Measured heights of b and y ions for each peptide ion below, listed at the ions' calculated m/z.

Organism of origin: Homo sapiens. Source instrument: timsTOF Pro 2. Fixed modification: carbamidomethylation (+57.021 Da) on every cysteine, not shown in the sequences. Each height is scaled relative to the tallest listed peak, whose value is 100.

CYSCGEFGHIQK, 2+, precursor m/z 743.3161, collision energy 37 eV
m/z: 275.171; y: 52; assignment: y2
m/z: 324.101; y: 59; assignment: b2
m/z: 388.255; y: 100; assignment: y3
m/z: 411.133; y: 56; assignment: b3
m/z: 525.314; y: 33; assignment: y4
m/z: 571.164; y: 13; assignment: b4
m/z: 582.336; y: 69; assignment: y5
m/z: 729.404; y: 18; assignment: y6
m/z: 757.228; y: 27; assignment: b6
m/z: 858.447; y: 56; assignment: y7
m/z: 904.296; y: 25; assignment: b7
m/z: 915.468; y: 74; assignment: y8
m/z: 961.318; y: 31; assignment: b8
m/z: 1075.499; y: 46; assignment: y9
m/z: 1098.377; y: 25; assignment: b9
m/z: 1162.531; y: 61; assignment: y10
m/z: 1211.461; y: 23; assignment: b10
m/z: 1325.594; y: 3; assignment: y11
m/z: 1339.519; y: 22; assignment: b11

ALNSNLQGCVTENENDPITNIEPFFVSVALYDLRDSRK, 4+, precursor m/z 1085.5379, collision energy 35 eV
m/z: 613.330; y: 62; assignment: b6
m/z: 741.389; y: 37; assignment: b7
m/z: 957.018; y: 82; assignment: y16 2+
m/z: 958.441; y: 44; assignment: b9
m/z: 1021.539; y: 77; assignment: y17 2+
m/z: 1057.510; y: 43; assignment: b10
m/z: 1078.081; y: 77; assignment: y18 2+
m/z: 1158.557; y: 36; assignment: b11
m/z: 1185.626; y: 78; assignment: y20 2+
m/z: 1242.168; y: 52; assignment: y21 2+
m/z: 1290.695; y: 100; assignment: y22 2+
m/z: 1348.208; y: 81; assignment: y23 2+
m/z: 1401.643; y: 46; assignment: b13

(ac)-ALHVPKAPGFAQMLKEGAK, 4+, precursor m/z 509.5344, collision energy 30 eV
m/z: 218.150; y: 18; assignment: y2
m/z: 227.139; y: 14; assignment: b2
m/z: 275.171; y: 26; assignment: y3
m/z: 364.198; y: 67; assignment: b3
m/z: 380.229; y: 19; assignment: b7 2+
m/z: 388.720; y: 21; assignment: y7 2+
m/z: 404.214; y: 42; assignment: y4
m/z: 452.750; y: 19; assignment: y8 2+
m/z: 457.266; y: 19; assignment: b9 2+
m/z: 463.266; y: 100; assignment: b4
m/z: 488.268; y: 18; assignment: y9 2+
m/z: 530.801; y: 15; assignment: b10 2+
m/z: 532.309; y: 32; assignment: y5
m/z: 560.319; y: 24; assignment: b5
m/z: 561.802; y: 25; assignment: y10 2+
m/z: 566.319; y: 25; assignment: b11 2+
m/z: 590.313; y: 21; assignment: y11 2+
m/z: 630.348; y: 10; assignment: b12 2+
m/z: 638.840; y: 82; assignment: y12 2+
m/z: 645.393; y: 56; assignment: y6
m/z: 674.358; y: 28; assignment: y13 2+
m/z: 688.414; y: 18; assignment: b6
m/z: 695.869; y: 18; assignment: b13 2+
m/z: 738.406; y: 13; assignment: y14 2+
m/z: 752.411; y: 21; assignment: b14 2+
m/z: 759.451; y: 13; assignment: b7
m/z: 776.433; y: 30; assignment: y7
m/z: 786.932; y: 24; assignment: y15 2+
m/z: 904.492; y: 16; assignment: y8
m/z: 909.490; y: 16; assignment: b17 2+
m/z: 913.525; y: 8; assignment: b9
m/z: 975.529; y: 17; assignment: y9
m/z: 1060.594; y: 7; assignment: b10
m/z: 1122.598; y: 4; assignment: y10
m/z: 1179.619; y: 15; assignment: y11
m/z: 1276.672; y: 13; assignment: y12
m/z: 1347.709; y: 7; assignment: y13

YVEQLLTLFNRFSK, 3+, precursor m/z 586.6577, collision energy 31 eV
m/z: 399.716; y: 73; assignment: y6 2+
m/z: 537.314; y: 63; assignment: y4
m/z: 563.324; y: 79; assignment: y9 2+
m/z: 619.866; y: 93; assignment: y10 2+
m/z: 651.357; y: 16; assignment: y5
m/z: 683.896; y: 81; assignment: y11 2+
m/z: 748.417; y: 93; assignment: y12 2+
m/z: 797.951; y: 100; assignment: y13 2+
m/z: 798.426; y: 44; assignment: y6
m/z: 911.510; y: 41; assignment: y7
m/z: 1012.557; y: 56; assignment: y8
m/z: 1107.609; y: 45; assignment: b9
m/z: 1125.641; y: 37; assignment: y9
m/z: 1366.784; y: 35; assignment: y11

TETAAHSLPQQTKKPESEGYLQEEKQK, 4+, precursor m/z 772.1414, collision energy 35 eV
m/z: 451.751; y: 50; assignment: y7 2+
m/z: 532.309; y: 39; assignment: y4
m/z: 533.282; y: 100; assignment: y8 2+
m/z: 626.314; y: 54; assignment: y10 2+
m/z: 661.352; y: 47; assignment: y5
m/z: 698.310; y: 70; assignment: b7
m/z: 761.405; y: 87; assignment: b14 2+
m/z: 782.878; y: 72; assignment: y13 2+
m/z: 789.410; y: 32; assignment: y6
m/z: 811.394; y: 27; assignment: b8
m/z: 846.926; y: 65; assignment: y14 2+
m/z: 902.494; y: 46; assignment: y7
m/z: 982.490; y: 72; assignment: b18 2+
m/z: 1011.000; y: 62; assignment: b19 2+
m/z: 1122.579; y: 27; assignment: y9
m/z: 1138.082; y: 39; assignment: y19 2+
m/z: 1393.707; y: 5; assignment: b13

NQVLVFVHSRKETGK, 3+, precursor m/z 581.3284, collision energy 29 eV
m/z: 243.109; y: 68; assignment: b2
m/z: 305.182; y: 21; assignment: y3
m/z: 342.177; y: 49; assignment: b3
m/z: 403.230; y: 41; assignment: y7 2+
m/z: 434.225; y: 8; assignment: y4
m/z: 455.261; y: 17; assignment: b4
m/z: 471.759; y: 22; assignment: y8 2+
m/z: 521.294; y: 49; assignment: y9 2+
m/z: 554.330; y: 24; assignment: b5
m/z: 562.320; y: 36; assignment: y5
m/z: 594.828; y: 36; assignment: y10 2+
m/z: 644.362; y: 95; assignment: y11 2+
m/z: 700.904; y: 90; assignment: y12 2+
m/z: 701.398; y: 20; assignment: b6
m/z: 718.421; y: 13; assignment: y6
m/z: 750.438; y: 100; assignment: y13 2+
m/z: 805.453; y: 13; assignment: y7
m/z: 814.468; y: 24; assignment: y14 2+
m/z: 937.525; y: 21; assignment: b8
m/z: 942.512; y: 18; assignment: y8
m/z: 1041.580; y: 20; assignment: y9
m/z: 1188.648; y: 9; assignment: y10